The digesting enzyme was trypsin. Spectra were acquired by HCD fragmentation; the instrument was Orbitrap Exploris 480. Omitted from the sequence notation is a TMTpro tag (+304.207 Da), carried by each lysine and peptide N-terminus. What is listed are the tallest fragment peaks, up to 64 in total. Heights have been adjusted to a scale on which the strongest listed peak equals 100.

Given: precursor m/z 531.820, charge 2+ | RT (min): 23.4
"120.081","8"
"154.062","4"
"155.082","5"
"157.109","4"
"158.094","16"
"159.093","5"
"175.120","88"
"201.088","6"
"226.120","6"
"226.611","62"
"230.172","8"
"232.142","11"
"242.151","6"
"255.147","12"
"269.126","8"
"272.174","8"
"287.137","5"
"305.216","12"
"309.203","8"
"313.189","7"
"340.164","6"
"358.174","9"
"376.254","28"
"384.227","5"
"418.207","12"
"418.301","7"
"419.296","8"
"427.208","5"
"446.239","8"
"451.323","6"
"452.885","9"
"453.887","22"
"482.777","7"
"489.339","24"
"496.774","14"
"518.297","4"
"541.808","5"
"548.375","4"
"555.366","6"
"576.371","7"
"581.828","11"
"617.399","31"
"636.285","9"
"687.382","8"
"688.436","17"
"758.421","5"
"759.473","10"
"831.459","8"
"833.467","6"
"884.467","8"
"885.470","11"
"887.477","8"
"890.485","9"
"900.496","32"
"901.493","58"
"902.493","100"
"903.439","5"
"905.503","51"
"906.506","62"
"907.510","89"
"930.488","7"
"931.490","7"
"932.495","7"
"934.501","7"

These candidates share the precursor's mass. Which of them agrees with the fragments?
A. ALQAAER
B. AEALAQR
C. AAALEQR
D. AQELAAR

Option A, ALQAAER. Count of matched b and y ions: 8 for A, 3 for B, 3 for C and 3 for D.

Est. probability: 99%
Peak annotations: 175.120 (y1) | 617.399 (b3) | 376.254 (b1) | 489.339 (b2) | 688.436 (b4) | 158.094 (y1-NH3) | 305.216 (intact tag) | 759.473 (b5) | 358.174 (y3-NH3) | 687.382 (y6) | 446.239 (y4) | 313.189 (LQA internal) | 287.137 (y2-NH3) | 384.227 (LQAA internal) | 157.109 (y1-H2O)